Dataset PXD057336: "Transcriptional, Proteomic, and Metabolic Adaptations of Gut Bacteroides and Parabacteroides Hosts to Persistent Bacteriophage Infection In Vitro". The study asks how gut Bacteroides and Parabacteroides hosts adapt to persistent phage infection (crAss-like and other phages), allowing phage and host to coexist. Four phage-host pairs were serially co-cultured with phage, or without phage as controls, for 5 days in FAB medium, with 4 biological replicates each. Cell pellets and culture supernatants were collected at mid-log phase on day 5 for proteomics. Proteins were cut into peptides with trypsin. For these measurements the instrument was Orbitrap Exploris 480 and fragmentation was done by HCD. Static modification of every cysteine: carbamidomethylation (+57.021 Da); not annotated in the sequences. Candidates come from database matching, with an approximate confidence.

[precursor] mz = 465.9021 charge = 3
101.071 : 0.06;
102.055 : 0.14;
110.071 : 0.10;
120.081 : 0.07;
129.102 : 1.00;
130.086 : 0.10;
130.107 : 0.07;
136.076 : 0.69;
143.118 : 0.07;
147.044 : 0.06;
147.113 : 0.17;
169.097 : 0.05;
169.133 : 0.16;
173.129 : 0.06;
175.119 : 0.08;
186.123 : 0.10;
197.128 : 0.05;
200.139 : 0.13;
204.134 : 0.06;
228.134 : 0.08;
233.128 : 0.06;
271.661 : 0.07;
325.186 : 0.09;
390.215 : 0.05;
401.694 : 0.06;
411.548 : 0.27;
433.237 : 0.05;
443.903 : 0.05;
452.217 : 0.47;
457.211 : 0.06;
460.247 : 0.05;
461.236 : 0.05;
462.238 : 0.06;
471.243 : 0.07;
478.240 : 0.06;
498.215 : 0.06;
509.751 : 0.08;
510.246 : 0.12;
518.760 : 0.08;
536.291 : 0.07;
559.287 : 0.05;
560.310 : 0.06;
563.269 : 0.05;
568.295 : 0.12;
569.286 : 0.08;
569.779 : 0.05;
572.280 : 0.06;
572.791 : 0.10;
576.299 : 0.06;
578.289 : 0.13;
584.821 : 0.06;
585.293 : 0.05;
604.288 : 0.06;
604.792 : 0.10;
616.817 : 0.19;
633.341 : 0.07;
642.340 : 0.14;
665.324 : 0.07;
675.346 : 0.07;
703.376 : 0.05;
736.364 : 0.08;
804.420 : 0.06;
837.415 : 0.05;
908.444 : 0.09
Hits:
* YPVQATAEM[+15.9949]NKK	almost certain
Modifications: oxidation on M9 | Chemical formula: C60H98N16O20S | Calculated monoisotopic mass: 1394.6864 Da | Precursor mass error: -1.4 ppm | Cleavages seen: 9 of 11 | Neutral mass: 1394.684 Da
Peaks accounted for:
101.071	imm Q
102.055	imm E
129.102	y1-H2O
130.086	y1-NH3
130.107	y1-H2O isotope
136.076	imm Y
147.113	y1
233.128	a2
325.186	internal-PVQ
411.548	y11+++
509.751	y9-H2O++
510.246	y9-NH3++
518.760	y9++
536.291	y4
559.287	b5
568.295	y10++
584.821	y11-CH4SO++
616.817	y11++
665.324	y5
736.364	y6
837.415	y7
908.444	y8